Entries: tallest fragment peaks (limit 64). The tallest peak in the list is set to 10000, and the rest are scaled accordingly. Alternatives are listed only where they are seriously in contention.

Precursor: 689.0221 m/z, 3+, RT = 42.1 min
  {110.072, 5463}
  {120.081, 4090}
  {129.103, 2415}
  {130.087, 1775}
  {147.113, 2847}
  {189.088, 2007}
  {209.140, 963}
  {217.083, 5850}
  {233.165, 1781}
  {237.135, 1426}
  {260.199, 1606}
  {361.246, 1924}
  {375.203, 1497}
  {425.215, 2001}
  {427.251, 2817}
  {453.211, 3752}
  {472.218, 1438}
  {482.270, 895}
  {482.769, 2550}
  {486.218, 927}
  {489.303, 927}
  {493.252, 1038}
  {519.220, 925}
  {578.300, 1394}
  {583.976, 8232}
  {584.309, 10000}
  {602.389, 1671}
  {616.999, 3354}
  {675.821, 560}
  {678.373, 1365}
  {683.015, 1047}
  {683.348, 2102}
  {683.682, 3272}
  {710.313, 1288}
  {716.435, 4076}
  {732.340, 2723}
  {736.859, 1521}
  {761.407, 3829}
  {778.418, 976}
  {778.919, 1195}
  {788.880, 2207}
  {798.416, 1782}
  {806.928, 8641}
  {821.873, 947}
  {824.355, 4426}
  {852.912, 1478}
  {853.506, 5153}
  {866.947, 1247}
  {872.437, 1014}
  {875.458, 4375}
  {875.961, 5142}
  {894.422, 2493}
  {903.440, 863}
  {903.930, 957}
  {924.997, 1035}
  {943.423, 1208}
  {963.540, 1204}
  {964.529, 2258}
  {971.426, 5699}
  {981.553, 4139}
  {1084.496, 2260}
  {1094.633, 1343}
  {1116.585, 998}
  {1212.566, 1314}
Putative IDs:
- SEVHGAENFIQHNLQTLK 0.99
Modified residues: none
Chemical formula: C90H141N27O29
Mass error: +2.7 ppm
Share of listed intensity explained: 87%
Cleavages seen: 15 of 17
Taxon: Homo sapiens
Residues whose order the peaks leave open: S1-E2, A6-E7
Assigned peaks:
- 147.113: y1
- 260.199: y2
- 361.246: y3
- 489.303: y4
- 602.389: y5
- 716.435: y6
- 427.251: y7(2+)
- 981.553: y8
- 1094.633: y9
- 678.373: y11(2+)
- 778.418: y13(2+)
- 806.928: y14(2+)
- 875.458: y15(2+)
- 583.976: y15(3+)
- 924.997: y16(2+)
- 616.999: y16(3+)
- 217.083: b2
- 453.211: b4
- 710.313: b7
- 824.355: b8
- 971.426: b9
- 486.218: b9(2+)
- 1084.496: b10
- 1212.566: b11
- 732.340: b13(2+)
- 788.880: b14(2+)
- 852.912: b15(2+)
- 903.440: b16(2+)
- 129.103: y1-H2O
- 130.087: y1-NH3
- 963.540: y8-H2O
- 964.529: y8-NH3
- 482.270: y8-H2O(2+)
- 482.769: y8-NH3(2+)
- 798.416: y14-NH3(2+)
- 866.947: y15-NH3(2+)
- 894.422: b16-H2O(2+)
- 189.088: a2
- 425.215: a4
- 683.015: precursor-H2O(3+)
- 683.348: precursor-NH3(3+)
- 209.140: int(VH-CO)
- 237.135: int(VH)
- 375.203: int(NFI)
- 493.252: int(IQHN)
- 110.072: imm H
- 120.081: imm F
- 584.309: y15(3+) 13C
- 683.682: precursor-NH3(3+) 13C
- 778.919: y13(2+) 13C
- 875.961: y15(2+) 13C

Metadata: Biological source: Homo sapiens. Fragmentation | HCD.